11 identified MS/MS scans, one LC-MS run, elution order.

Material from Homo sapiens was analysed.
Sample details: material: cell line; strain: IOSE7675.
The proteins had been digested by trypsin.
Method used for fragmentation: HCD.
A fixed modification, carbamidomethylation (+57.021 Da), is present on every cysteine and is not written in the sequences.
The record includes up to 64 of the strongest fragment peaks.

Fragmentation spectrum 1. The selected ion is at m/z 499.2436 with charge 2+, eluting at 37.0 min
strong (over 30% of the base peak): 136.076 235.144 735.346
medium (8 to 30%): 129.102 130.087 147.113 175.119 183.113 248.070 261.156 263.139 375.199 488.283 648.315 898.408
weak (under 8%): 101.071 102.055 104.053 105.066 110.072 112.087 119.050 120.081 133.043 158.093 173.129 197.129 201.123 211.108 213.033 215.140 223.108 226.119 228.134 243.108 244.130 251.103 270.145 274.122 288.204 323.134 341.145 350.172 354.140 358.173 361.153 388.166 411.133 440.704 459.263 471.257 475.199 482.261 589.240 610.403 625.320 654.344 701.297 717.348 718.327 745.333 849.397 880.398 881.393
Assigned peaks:
- 147.113: y1 +K
- 261.156: y2 +N
- 375.199: y3 +N
- 488.283: y4 +L
- 648.315: y5 +C
- 735.346: y6 +S
- 898.408: y7 +Y
- 263.139: b2 +VY
- 350.172: b3 +S
- 129.102: y1-H2O
- 130.087: y1-NH3
- 244.130: y2-NH3
- 358.173: y3-NH3
- 471.257: y4-NH3
- 880.398: y7-H2O
- 440.704: y7-H2O^2+
- 235.144: a2
- 223.108: int. YS-CO
- 228.134: int. LN
- 248.070: int. SC
- 251.103: int. YS
- 274.122: int. CL
- 361.153: int. SCL
- 388.166: int. CLN
- 411.133: int. YSC
- 475.199: int. SCLN
- 133.043: immonium C(cam)
- 136.076: immonium Y
Match: VYSCLNNK
Certainty: secure
Precursor mass error: +2.8 ppm | Cleavages seen: 7 of 7 | From protein: Telomere-associated protein RIF1 (RIF1, Q5UIP0)

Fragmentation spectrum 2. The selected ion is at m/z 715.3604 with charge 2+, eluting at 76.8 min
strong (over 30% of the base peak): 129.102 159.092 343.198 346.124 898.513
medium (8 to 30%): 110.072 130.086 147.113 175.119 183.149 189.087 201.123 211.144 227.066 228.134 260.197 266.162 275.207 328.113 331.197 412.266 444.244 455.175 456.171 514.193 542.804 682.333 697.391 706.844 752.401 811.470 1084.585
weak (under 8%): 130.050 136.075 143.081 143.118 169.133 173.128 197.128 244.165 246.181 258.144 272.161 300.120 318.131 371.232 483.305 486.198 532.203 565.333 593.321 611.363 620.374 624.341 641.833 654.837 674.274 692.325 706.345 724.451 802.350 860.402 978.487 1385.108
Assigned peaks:
- 147.113: y1 +K
- 275.207: y2 +K
- 412.266: y3 +H
- 483.305: y4 +A
- 611.363: y5 +Q
- 724.451: y6 +I
- 811.470: y7 +S
- 898.513: y8 +S
- 1084.585: y9 +W
- 542.804: y9^2+
- 593.321: y10^2+ +T
- 130.050: b1 +[Acetyl]-S
- 346.124: b3 +DT
- 532.203: b4 +W
- 129.102: y1-H2O
- 130.086: y1-NH3
- 641.833: y11-H2O^2+
- 227.066: b2-H2O
- 328.113: b3-H2O
- 514.193: b4-H2O
- 318.131: a3
- 706.345: precursor-H2O^2+
- 706.844: precursor-NH3^2+
- 173.128: int. SI-CO
- 201.123: int. SI
- 266.162: int. HK
- 110.072: immonium H
- 159.092: immonium W
Match: [Acetyl]-SDTWSSIQAHKK
Certainty: secure
Precursor mass error: +4.5 ppm | Cleavages seen: 11 of 11 | From protein: N(6)-adenosine-methyltransferase catalytic subunit METTL3 (METTL3, Q86U44)

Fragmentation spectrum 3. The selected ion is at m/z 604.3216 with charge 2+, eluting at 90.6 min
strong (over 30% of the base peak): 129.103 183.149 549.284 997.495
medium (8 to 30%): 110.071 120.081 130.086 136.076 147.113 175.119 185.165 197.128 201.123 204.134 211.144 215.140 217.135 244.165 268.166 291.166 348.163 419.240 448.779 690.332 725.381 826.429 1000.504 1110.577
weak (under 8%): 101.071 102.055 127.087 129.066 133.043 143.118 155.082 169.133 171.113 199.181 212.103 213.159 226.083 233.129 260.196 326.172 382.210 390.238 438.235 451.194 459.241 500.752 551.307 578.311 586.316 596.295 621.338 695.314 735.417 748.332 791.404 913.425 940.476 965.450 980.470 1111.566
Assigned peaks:
- 147.113: y1 +K
- 204.134: y2 +G
- 291.166: y3 +S
- 390.238: y4 +V
- 578.311: y6 +ST
- 725.381: y7 +F
- 826.429: y8 +T
- 940.476: y9 +N
- 997.495: y10 +G
- 1110.577: y11 +I
- 211.144: b2 +PI
- 268.166: b3 +G
- 382.210: b4 +N
- 129.103: y1-H2O
- 130.086: y1-NH3
- 980.470: y10-NH3
- 183.149: a2
- 143.118: int. IG-CO
- 171.113: int. IG
- 201.123: int. TV
- 120.081: immonium F
Match: PIGNTFSTVSGK
Certainty: secure
Precursor mass error: +3.5 ppm | Cleavages seen: 10 of 11 | From protein: SH3 domain-containing protein 19 (SH3D19, Q5HYK7)

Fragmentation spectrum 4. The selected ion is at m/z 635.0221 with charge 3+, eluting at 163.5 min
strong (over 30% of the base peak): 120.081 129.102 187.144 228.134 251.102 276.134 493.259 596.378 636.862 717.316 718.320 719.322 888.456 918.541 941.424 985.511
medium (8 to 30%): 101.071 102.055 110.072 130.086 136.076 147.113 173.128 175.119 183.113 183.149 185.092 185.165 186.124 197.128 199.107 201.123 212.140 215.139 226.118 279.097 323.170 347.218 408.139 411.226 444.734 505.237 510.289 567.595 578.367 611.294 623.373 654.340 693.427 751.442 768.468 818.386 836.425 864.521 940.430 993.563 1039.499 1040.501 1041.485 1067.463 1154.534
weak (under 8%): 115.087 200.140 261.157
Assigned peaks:
- 147.113: y1 +K
- 261.157: y2 +N
- 888.456: y8
- 444.734: y8^2+
- 985.511: y9 +P
- 493.259: y9^2+
- 654.340: y12^2+ +PPQ
- 596.378: b6
- 693.427: b7 +P
- 347.218: b7^2+
- 918.541: b9 +PQ
- 129.102: y1-H2O
- 130.086: y1-NH3
- 578.367: b6-H2O
- 323.170: int. PPQ
- 101.071: immonium Q
Match: KLGPISPPQPPSVSAWNK
Certainty: probable
Precursor mass error: +4.3 ppm | Cleavages seen: 6 of 17 | From protein: Protein PRRC2C (PRRC2C, Q9Y520)

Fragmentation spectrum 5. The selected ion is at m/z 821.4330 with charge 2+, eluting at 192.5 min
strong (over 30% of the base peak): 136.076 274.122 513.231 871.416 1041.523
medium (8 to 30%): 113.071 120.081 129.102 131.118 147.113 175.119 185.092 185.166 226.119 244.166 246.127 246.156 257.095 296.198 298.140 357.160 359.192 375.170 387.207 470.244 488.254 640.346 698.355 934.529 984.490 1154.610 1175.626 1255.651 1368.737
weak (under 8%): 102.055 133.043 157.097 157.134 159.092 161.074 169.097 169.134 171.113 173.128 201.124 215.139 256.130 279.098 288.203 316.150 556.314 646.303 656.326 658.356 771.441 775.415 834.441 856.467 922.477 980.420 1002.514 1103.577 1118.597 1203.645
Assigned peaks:
- 147.113: y1 +K
- 359.192: y3 +PD
- 646.303: y6 +ATD
- 871.416: y8 +PQ
- 1041.523: y10 +GI
- 1154.610: y11 +L
- 1255.651: y12 +T
- 1368.737: y13 +L
- 274.122: b2 +LC
- 387.207: b3 +L
- 488.254: b4 +T
- 658.356: b6 +LG
- 771.441: b7 +I
- 129.102: y1-H2O
- 470.244: b4-H2O
- 640.346: b6-H2O
- 246.127: a2
- 171.113: int. LG
- 215.139: int. LT
- 226.119: int. PQ
- 357.160: int. CLT-H2O
- 375.170: int. CLT
- 513.231: int. PQATD
- 133.043: immonium C(cam)
Match: LCLTLGIPQATDPDK
Certainty: secure
Precursor mass error: +4.3 ppm | Cleavages seen: 9 of 14 | From protein: E3 ubiquitin-protein ligase RNF213 (RNF213, Q63HN8)

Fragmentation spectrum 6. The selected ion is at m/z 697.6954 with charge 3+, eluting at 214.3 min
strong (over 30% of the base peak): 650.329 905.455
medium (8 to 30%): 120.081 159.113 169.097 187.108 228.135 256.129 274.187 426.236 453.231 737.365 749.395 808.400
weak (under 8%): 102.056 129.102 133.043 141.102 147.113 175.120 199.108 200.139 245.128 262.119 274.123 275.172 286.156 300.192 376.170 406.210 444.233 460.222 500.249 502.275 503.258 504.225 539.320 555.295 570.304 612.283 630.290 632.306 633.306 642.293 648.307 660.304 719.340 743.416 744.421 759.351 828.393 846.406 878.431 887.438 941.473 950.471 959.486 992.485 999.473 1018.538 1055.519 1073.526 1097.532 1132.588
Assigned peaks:
- 147.113: y1 +K
- 275.172: y2 +Q
- 406.210: y3 +M
- 650.329: y5 +PF
- 737.365: y6 +S
- 808.400: y7 +A
- 905.455: y8 +P
- 453.231: y8^2+
- 1018.538: y9 +I
- 1132.588: y10 +N
- 187.108: b2 +SV
- 300.192: b3 +L
- 460.222: b4 +C
- 648.307: b6 +ST
- 846.406: b8 +PT
- 959.486: b9 +I
- 1073.526: b10 +N
- 129.102: y1-H2O
- 633.306: y5-NH3
- 887.438: y8-H2O
- 444.233: y8-H2O^2+
- 169.097: b2-H2O
- 630.290: b6-H2O
- 828.393: b8-H2O
- 941.473: b9-H2O
- 1055.519: b10-H2O
- 159.113: a2
- 199.108: int. TP
- 200.139: int. IN-CO
- 228.135: int. IN
- 245.128: int. PF
- 256.129: int. PAS
- 274.123: int. LC
- 376.170: int. PFM
- 426.236: int. PTIN
- 500.249: int. PASPF
- 504.225: int. PFMQ
- 539.320: int. PTINI
- 120.081: immonium F
- 133.043: immonium C(cam)
Match: SVLCSTPTINIPASPFMQK
Certainty: secure
Precursor mass error: +4.9 ppm | Cleavages seen: 14 of 18 | From protein: Lymphokine-activated killer T-cell-originated protein kinase (PBK, Q96KB5)

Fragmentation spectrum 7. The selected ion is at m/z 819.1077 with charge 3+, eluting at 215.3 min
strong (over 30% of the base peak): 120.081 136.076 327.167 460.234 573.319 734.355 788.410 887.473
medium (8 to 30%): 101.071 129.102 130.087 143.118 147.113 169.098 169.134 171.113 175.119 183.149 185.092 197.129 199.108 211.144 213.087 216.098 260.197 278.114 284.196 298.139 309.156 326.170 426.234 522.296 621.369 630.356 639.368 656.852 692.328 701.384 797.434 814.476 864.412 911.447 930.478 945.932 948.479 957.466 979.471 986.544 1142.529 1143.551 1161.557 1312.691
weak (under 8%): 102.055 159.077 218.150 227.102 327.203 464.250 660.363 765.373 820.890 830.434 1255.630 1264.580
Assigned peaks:
- 175.119: y1 +R
- 460.234: y4 +PMG
- 573.319: y5 +L
- 701.384: y6 +Q
- 788.410: y7 +S
- 887.473: y8 +V
- 986.544: y9 +V
- 1312.691: y12 +PTQ
- 656.852: y12^2+
- 639.368: b6
- 797.434: b8 +SA
- 169.098: b2-H2O
- 298.139: b3-H2O
- 621.369: b6-H2O
- 309.156: int. PTQ-H2O
- 327.167: int. PTQ
- 327.203: int. QVV
- 426.234: int. PTQV
- 101.071: immonium Q
- 102.055: immonium E
Match: VSEPLLSATSASPTQVVSQLPMGR
Certainty: probable
Precursor mass error: +9.1 ppm | Cleavages seen: 10 of 23 | From protein: Myocardin-related transcription factor A (MRTFA, Q969V6)

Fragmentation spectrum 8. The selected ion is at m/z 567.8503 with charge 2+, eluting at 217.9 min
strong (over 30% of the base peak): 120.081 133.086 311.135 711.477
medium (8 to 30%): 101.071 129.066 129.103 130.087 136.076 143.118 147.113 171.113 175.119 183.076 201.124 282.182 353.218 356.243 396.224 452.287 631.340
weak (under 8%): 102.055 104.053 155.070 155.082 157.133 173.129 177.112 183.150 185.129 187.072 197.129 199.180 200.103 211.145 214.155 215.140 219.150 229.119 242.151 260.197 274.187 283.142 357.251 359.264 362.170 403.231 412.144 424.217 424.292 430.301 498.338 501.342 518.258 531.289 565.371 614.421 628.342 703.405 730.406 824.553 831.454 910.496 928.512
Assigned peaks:
- 147.113: y1 +K
- 260.197: y2 +I
- 359.264: y3 +V
- 430.301: y4 +A
- 501.342: y5 +A
- 614.421: y6 +L
- 711.477: y7 +P
- 356.243: y7^2+
- 824.553: y8 +I
- 183.076: b2 +[Gln->pyro-Glu]-QA
- 311.135: b3 +Q
- 424.217: b4 +I
- 129.103: y1-H2O
- 130.087: y1-NH3
- 155.082: a2
- 283.142: a3
- 396.224: a4
- 143.118: int. AV-CO
- 157.133: int. LA-CO
- 171.113: int. AV
- 183.150: int. IP-CO
- 185.129: int. LA
- 200.103: int. AQ
- 211.145: int. IP
- 214.155: int. QI-CO
- 242.151: int. QI
- 282.182: int. PLA
- 353.218: int. PLAA
- 452.287: int. QIPL
- 565.371: int. PLAAVI
- 101.071: immonium Q
Match: [Gln->pyro-Glu]-QAQIPLAAVIK
Certainty: secure
Precursor mass error: +4.6 ppm | Cleavages seen: 9 of 10 | From protein: Protein transport protein Sec24D (SEC24D, O94855)

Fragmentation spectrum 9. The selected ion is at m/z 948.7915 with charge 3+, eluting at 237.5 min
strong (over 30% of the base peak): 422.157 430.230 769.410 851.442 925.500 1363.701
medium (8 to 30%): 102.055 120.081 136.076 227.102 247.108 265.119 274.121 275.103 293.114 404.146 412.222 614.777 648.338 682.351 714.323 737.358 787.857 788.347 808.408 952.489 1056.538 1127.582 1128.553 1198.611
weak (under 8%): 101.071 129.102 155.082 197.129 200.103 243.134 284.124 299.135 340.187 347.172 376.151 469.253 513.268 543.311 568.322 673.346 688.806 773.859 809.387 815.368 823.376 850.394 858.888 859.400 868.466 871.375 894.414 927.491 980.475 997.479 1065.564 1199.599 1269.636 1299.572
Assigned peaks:
- 430.230: y4
- 543.311: y5 +I
- 769.410: y7 +PE
- 868.466: y8 +V
- 925.500: y9 +G
- 1056.538: y10 +M
- 1127.582: y11 +A
- 1198.611: y12 +A
- 1269.636: y13 +A
- 808.408: y16^2+ +AQF
- 614.777: b11^2+
- 1299.572: b12 +A
- 714.323: b13^2+ +Q
- 787.857: b14^2+ +F
- 823.376: b15^2+ +A
- 858.888: b16^2+ +A
- 894.414: b17^2+ +A
- 129.102: y1-H2O
- 412.222: y4-H2O
- 851.442: y8-NH3
- 850.394: b16-NH3^2+
- 155.082: int. PG
- 197.129: int. VP
- 200.103: int. AQ
- 227.102: int. PE
- 243.134: int. EI
- 274.121: int. AAM
- 284.124: int. PGE
- 340.187: int. PEI
- 347.172: int. AQF
- 101.071: immonium Q
- 102.055: immonium E
- 120.081: immonium F
Match: TPHCFLTDQGAAQFAAAMGVPEIPGEK isolated at M+1
Certainty: probable
Cleavages seen: 12 of 26 | From protein: Isoaspartyl peptidase/L-asparaginase (ASRGL1, Q7L266)

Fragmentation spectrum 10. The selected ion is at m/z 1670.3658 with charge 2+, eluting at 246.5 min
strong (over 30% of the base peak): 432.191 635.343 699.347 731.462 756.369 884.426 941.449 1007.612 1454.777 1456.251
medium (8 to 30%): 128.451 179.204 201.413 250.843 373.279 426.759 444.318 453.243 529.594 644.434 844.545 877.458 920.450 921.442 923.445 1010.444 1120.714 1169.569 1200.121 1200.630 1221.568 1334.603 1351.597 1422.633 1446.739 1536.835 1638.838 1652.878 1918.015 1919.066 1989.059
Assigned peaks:
- 373.279: y3 +LLK
- 444.318: y4 +A
- 644.434: y6 +SL
- 731.462: y7 +S
- 844.545: y8 +I
- 1007.612: y9 +Y
- 1989.059: y19
- 1200.121: y23^2+
- 1454.777: y29^2+
- 432.191: b5
- 699.347: b8 +PGL
- 756.369: b9 +G
- 884.426: b10 +Q
- 941.449: b11 +G
- 923.445: b11-H2O
- 1334.603: b15-NH3
- 453.243: int. PGLGQ
- 1200.630: y23^2+ 13C
Match: LGGGM[Oxidation]PGLGQGPPTDAPAVDTAEQVYISSLALLK
Certainty: probable
Precursor mass error: +3.1 ppm | Cleavages seen: 12 of 33 | From protein: 26S proteasome non-ATPase regulatory subunit 14 (PSMD14, O00487)

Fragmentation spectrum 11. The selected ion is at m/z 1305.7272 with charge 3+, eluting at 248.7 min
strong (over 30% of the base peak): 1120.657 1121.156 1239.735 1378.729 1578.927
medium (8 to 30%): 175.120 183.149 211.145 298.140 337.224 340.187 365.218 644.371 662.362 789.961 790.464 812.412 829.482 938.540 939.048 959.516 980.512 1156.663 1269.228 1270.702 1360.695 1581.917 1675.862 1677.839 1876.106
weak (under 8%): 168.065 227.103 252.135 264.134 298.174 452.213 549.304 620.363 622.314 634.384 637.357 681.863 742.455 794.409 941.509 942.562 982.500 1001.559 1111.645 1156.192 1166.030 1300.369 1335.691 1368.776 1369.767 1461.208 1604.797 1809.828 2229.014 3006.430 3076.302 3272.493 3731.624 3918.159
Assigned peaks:
- 175.120: y1 +R
- 742.455: y7
- 829.482: y8 +S
- 942.562: y9 +L
- 1239.735: y12 +PSL
- 620.363: y12^2+
- 1368.776: y13 +E
- 1578.927: y15 +PL
- 789.961: y15^2+
- 1876.106: y18 +PSL
- 938.540: y18^2+
- 1120.657: y22^2+
- 1156.192: y23^2+ +A
- 1269.228: y25^2+ +PE
- 812.412: b9
- 980.512: b11 +PA
- 1378.729: b15
- 1604.797: b17 +PE
- 1675.862: b18 +A
- 1111.645: y22-H2O^2+
- 794.409: b9-H2O
- 1360.695: b15-H2O
- 183.149: int. PL-CO
- 211.145: int. PL
- 227.103: int. PE
- 252.135: int. PGP
- 298.140: int. PEA
- 298.174: int. LPS
- 340.187: int. PLE
- 365.218: int. PGPL
- 452.213: int. PEAPG
- 549.304: int. PGPLPS
- 637.357: int. PSLPLE
- 790.464: y15^2+ 13C
- 939.048: y18^2+ 13C
- 1121.156: y22^2+ 13C
Match: APLPSASTSPAPTTVPEAPGPLPSLPLEPSLLSGVVQALR
Certainty: probable
Precursor mass error: +4.9 ppm | Cleavages seen: 13 of 39 | From protein: Low-density lipoprotein receptor-related protein 10 (LRP10, Q7Z4F1)